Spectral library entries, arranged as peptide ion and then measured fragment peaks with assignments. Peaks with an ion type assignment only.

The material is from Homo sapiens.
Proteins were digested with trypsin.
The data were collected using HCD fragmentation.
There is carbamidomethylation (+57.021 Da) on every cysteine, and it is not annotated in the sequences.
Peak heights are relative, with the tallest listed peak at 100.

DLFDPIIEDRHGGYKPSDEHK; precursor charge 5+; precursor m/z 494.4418
201.123 100.0 [a2+]
120.081 41.5 [Imm-F]
183.149 28.9 [int(PI-CO)]
589.951 28.4 [y15+++]
659.997 23.3 [y17+++]
129.102 22.1 [y1-H2O+]
712.325 19.4 [y6+]
235.107 16.9 [int(FD-CO)]
229.118 14.7 [b2+]
884.422 14.5 [y15++]
211.144 12.8 [int(PI)]
263.102 11.9 [int(FD)]
627.646 9.3 [y16+++]
284.171 8.1 [y2+]
147.113 8.1 [y1+]
552.257 7.9 [y14+++]
356.666 7.9 [y6++]
694.313 6.1 [y6-H2O+]
827.880 6.0 [y14++]
110.071 5.7 [Imm-H]
130.086 4.8 [y1-NH3+]
413.213 4.4 [y3+]
940.961 3.9 [y16++]
395.203 3.8 [y3-H2O+]
266.160 3.7 [y2-H2O+]
185.091 3.7 [int(PS)]
136.076 3.6 [Imm-Y]
588.266 3.5 [b5+]
326.170 3.5 [int(DPI)]
213.087 3.3 [int(DP)]
875.417 3.3 [y15-H2O++]
698.337 3.2 [y18+++]
347.661 3.2 [y6-H2O++]
267.108 2.8 [int(EH)]
509.243 2.8 [y13+++]
How sure: near certain

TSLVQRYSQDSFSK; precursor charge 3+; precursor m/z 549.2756
672.830 100.0 [y11++]
729.372 90.7 [y12++]
623.295 62.8 [y10++]
161.092 52.2 [a2+]
772.887 45.6 [y13++]
189.087 38.5 [b2+]
120.081 37.9 [Imm-F]
129.102 35.9 [y1-H2O+]
147.113 32.6 [y1+]
234.144 29.7 [y2+]
468.244 26.7 [y4+]
284.160 25.3 [b3-H2O+]
173.128 22.8 [int(SL-CO)]
130.086 19.2 [y1-NH3+]
136.076 16.8 [Imm-Y]
185.165 14.8 [int(LV-CO)]
614.784 12.2 [y10-NH3++]
171.076 9.8 [b2-H2O+]
201.123 9.7 [int(SL)]
763.884 9.1 [y13-H2O++]
101.071 9.1 [Imm-Q]
614.289 8.2 [y10-H2O++]
302.170 7.7 [b3+]
216.134 7.6 [y2-H2O+]
559.267 7.5 [y9++]
583.270 7.3 [y5+]
381.214 7.0 [y3+]
720.863 6.8 [y12-NH3++]
213.158 5.9 [int(LV)]
720.365 5.7 [y12-H2O++]
798.361 5.6 [y7+]
217.118 5.3 [y2-NH3+]
How sure: near certain

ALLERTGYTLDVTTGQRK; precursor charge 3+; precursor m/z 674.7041
690.389 100.0 [y6+]
904.484 85.0 [b8+]
157.133 64.1 [a2+]
1233.647 55.2 [b11+]
589.342 53.1 [y5+]
919.488 44.4 [y16++]
185.128 42.0 [b2+]
1005.536 38.8 [b9+]
215.139 34.4 [int(TL)]
129.102 33.3 [y1-H2O+]
488.293 32.4 [y4+]
789.458 30.4 [y7+]
345.698 29.1 [y6++]
136.075 27.5 [Imm-Y]
395.233 20.9 [y7++]
452.745 19.9 [b8++]
617.326 18.9 [b11++]
147.113 17.9 [y1+]
987.524 16.3 [b9-H2O+]
1118.617 16.3 [b10+]
101.071 16.2 [Imm-Q]
130.086 15.1 [y1-NH3+]
862.947 14.7 [y15++]
295.174 14.0 [y5++]
1017.566 13.7 [y9+]
668.699 13.7 [p-H2O+++]
741.427 12.0 [b7+]
330.166 11.0 [int(TLD)]
102.055 9.6 [Imm-E]
494.263 8.0 [b9-H2O++]
798.426 7.9 [y14++]
559.811 7.0 [b10++]
197.129 6.8 [int(TL-H2O)]
How sure: near certain

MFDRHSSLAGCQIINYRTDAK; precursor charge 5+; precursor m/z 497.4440
129.102 100.0 [y1-H2O+]
218.150 94.5 [y2+]
490.760 78.4 [y8++]
147.112 70.0 [y1+]
551.758 69.7 [b10++]
547.304 61.4 [y9++]
133.043 50.2 [Imm-C(cam)]
120.081 50.0 [Imm-F]
487.728 48.0 [b8++]
523.246 44.4 [b9++]
602.820 42.9 [y10-NH3++]
136.075 42.5 [Imm-Y]
101.071 40.8 [Imm-Q]
431.186 40.6 [b7++]
130.086 40.5 [y1-NH3+]
867.430 35.1 [y7+]
422.181 32.2 [b7-H2O++]
478.722 28.9 [b8-H2O++]
631.772 20.7 [b11++]
200.139 18.7 [y2-H2O+]
How sure: near certain

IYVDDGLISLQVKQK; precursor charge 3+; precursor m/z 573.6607
136.075 100.0 [Imm-Y]
249.159 88.0 [a2+]
830.507 61.4 [y7+]
943.591 39.1 [y8+]
277.154 32.4 [b2+]
721.913 30.3 [y13++]
235.144 24.0 [int(YV-CO)]
401.166 23.6 [int(DDGL)]
672.379 20.6 [y12++]
288.082 20.6 [int(DDG)]
403.266 19.1 [y3+]
129.102 13.0 [y1-H2O+]
286.139 12.7 [int(DGL)]
803.444 12.0 [y14++]
743.478 12.0 [y6+]
502.334 11.4 [y4+]
630.394 10.8 [y5+]
614.867 10.6 [y11++]
275.171 10.2 [y2+]
258.144 9.7 [y2-NH3+]
147.113 9.2 [y1+]
557.353 9.2 [y10++]
1343.751 9.1 [y12+]
387.150 7.5 [int(VDDG)]
428.249 7.3 [int(SLQV)]
263.138 7.1 [int(YV)]
329.181 6.9 [int(SLQ)]
1113.700 6.2 [y10+]
257.160 6.1 [y2-H2O+]
130.086 5.8 [y1-NH3+]
472.301 4.9 [y8++]
215.102 4.7 [int(VD)]
1228.726 4.4 [y11+]
101.071 4.2 [Imm-Q]
330.128 4.1 [int(VDD)]
187.108 4.1 [int(VD-CO)]
613.366 4.0 [y5-NH3+]
201.123 4.0 [int(IS)]
231.061 3.3 [int(DD)]
378.165 3.2 [int(YVD)]
228.170 3.2 [int(VK)]
813.481 3.2 [y7-NH3+]
How sure: near certain